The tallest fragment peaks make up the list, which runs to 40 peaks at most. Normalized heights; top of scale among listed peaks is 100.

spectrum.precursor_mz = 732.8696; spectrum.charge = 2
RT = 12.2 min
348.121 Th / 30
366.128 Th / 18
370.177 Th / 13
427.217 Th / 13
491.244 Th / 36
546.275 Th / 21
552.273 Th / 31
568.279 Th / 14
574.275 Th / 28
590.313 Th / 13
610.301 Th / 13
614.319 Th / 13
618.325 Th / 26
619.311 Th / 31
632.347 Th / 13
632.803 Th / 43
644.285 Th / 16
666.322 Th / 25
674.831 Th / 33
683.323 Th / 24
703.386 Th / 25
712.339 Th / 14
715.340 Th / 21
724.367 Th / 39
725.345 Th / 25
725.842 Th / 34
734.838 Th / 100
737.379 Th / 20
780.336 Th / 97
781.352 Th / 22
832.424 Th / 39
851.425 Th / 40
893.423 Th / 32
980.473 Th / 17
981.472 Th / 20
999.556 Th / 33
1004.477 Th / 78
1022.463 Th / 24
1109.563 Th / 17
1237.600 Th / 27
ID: VQEKENFVEQSK (very strong, 99%)
Molecular formula: C63H101N17O23
Theoretical neutral mass: 1463.7256 Da
Bonds covered: 8 of 11
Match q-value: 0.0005
Neutral mass: 1463.725 Da
Stretches of unproven order: E3-K4, Q10-K12
Interpreted peaks: 491.244 = y4; 546.275 = y9-NH3(2+); 552.273 = b9(2+); 590.313 = y5; 610.301 = y10-H2O(2+); 614.319 = b5; 619.311 = y10(2+); 674.831 = y11-NH3(2+); 683.323 = y11(2+); 724.367 = precursor-NH3(2+); 737.379 = y6; 851.425 = y7; 980.473 = y8; 981.472 = y8 iso1; 1237.600 = y10

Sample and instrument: The origin of the sample is Adineta vaga. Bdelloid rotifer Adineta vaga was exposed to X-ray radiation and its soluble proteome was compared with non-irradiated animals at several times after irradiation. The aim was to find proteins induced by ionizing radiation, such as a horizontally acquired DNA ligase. Sample details: material: whole animal soluble protein extract. The enzyme used for digestion was trypsin. Measurements were performed with timsTOF Pro as the instrument.